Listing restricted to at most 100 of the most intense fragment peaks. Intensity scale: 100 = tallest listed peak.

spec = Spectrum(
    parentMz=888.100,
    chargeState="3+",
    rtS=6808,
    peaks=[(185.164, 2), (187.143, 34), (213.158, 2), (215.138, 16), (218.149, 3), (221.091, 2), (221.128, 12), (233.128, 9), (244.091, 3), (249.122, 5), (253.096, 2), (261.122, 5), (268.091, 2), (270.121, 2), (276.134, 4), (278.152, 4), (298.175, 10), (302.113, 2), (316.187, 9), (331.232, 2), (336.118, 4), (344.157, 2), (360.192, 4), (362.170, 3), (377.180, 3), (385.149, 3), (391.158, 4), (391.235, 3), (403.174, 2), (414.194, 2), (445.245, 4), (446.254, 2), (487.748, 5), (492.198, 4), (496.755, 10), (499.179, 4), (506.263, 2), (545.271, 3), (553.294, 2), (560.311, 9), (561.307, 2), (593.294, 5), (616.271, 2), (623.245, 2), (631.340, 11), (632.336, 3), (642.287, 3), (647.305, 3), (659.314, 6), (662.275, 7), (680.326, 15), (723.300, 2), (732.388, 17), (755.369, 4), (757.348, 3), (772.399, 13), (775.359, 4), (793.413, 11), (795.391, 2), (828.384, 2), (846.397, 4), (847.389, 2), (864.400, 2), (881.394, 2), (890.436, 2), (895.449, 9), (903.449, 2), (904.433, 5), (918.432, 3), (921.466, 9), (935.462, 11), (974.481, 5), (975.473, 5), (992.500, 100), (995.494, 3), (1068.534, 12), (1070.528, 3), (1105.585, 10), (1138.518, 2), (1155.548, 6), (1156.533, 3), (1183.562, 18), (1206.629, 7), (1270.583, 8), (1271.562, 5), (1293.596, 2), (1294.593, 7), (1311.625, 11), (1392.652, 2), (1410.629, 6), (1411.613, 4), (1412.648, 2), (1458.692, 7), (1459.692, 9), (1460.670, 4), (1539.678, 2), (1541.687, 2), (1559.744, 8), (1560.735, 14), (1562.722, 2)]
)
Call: IVM(+15.99)GQNLYGYDWTLPYTAGGDLAK 99%
Modified residues: oxidation on M3
Elemental formula: C122H180N28O37S
Calculated mass: 2661.2785 Da
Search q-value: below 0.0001
From protein: Spore peptidoglycan hydrolase (BATR1942_18690, A0ABN3ZFU9)
Measured neutral mass: 2661.278 Da
Identified fragments: 218.149 is y2, 331.232 is y3, 446.254 is y4, 560.311 is y6, 631.340 is y7, 732.388 is y8, 895.449 is y9, 496.755 is y10^2, 1105.585 is y11, 553.294 is y11^2, 1206.629 is y12, 864.400 is y16^2, 213.158 is b2, 360.192 is b3, 545.271 is b5, 659.314 is b6, 772.399 is b7, 935.462 is b8, 1155.548 is b10, 1270.583 is b11, 487.748 is y10-H2O^2, 642.287 is b6-NH3, 755.369 is b7-NH3, 918.432 is b8-NH3, 974.481 is b9-H2O, 975.473 is b9-NH3, 1138.518 is b10-NH3, 1392.652 is b12-CH4SO, 1539.678 is b13-H2O, 185.164 is a2, 221.091 is internal YG, 233.128 is internal PY-CO, 261.122 is internal PY, 302.113 is internal DW, 336.118 is internal GYD, 344.157 is internal PYT-H2O, 362.170 is internal PYT, 499.179 is internal YGYD
Another precursor seems to contribute: TITFQDFQLSSDLMK/2 at m/z 887.44, with 215.138 is b2, 278.152 is y2, 316.187 is b3, 391.235 is y3, 506.263 is y4, 593.294 is y5, 680.326 is y6, 793.413 is y7, 921.466 is y8, 1068.534 is y9, 1183.562 is y10, 1311.625 is y11, 1458.692 is y12, 1559.744 is y13

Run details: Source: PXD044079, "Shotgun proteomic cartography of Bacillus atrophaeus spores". The origin of the sample is Bacillus atrophaeus ATCC 9372. The sample: strain: ATCC 9372; material: spores; extract: SDS-PAGE single band, trypsin digest. Digest: trypsin. Spectra were acquired on Q Exactive HF.